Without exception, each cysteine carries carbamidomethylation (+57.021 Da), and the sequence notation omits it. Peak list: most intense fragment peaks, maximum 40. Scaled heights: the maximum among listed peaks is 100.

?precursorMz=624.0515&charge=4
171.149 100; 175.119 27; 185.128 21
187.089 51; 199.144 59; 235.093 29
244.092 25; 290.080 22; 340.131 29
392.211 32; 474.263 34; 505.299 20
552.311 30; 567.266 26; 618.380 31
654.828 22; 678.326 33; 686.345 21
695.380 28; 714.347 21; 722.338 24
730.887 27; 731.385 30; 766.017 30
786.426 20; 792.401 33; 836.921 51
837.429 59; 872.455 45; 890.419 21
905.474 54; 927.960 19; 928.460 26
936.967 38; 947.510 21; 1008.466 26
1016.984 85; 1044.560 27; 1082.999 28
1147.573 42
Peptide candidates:
1) VVMMCEAPDHSKEDFVLLSGTK (probable)
Mods: only the fixed ones
Elemental formula: C107H173N27O35S3
Theoretical neutral mass: 2492.1750 Da
Precursor mass error: +0.8 ppm
Intensity explained: 52%
Cleavages seen: 9 of 21
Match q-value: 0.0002
Protein: sulfate adenylyltransferase (sat, A0A9E4KG97)
Residues whose order the peaks leave open: P8-D9, H10-V16, S19-K22
Matched peaks: 171.15 (a2), 1016.98 (y18²⁺), 199.14 (b2), 837.43 (y15²⁺ M+1), 836.92 (y15²⁺), 872.46 (y16²⁺), 936.97 (y17²⁺), 678.33 (y18³⁺), 392.21 (y4), 618.38 (y6), 731.39 (y13²⁺ M+1), 730.89 (y13²⁺), 928.46 (y17-NH3²⁺), 1008.47 (y18-NH3²⁺), 290.08 (CE internal), 505.30 (y5), 927.96 (y17-H2O²⁺)

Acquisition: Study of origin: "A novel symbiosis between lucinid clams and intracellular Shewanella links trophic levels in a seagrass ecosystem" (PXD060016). Metaproteomic study of gill tissue from the lucinid clam Loripes orbiculatus collected in intertidal seagrass meadows at two sites, characterising the sulfur-oxidizing symbiont and a novel intracellular Shewanella symbiont. Twenty specimens (10 per site) were analysed. The sample: organism: Loripes orbiculatus with symbionts (Candidatus Thiodiazotropha taylori, Shewanella sp.); material: gill tissue; setting: intertidal seagrass sediment. The peptides result from digestion with trypsin. Instrument: Q Exactive HF (fragmentation by HCD).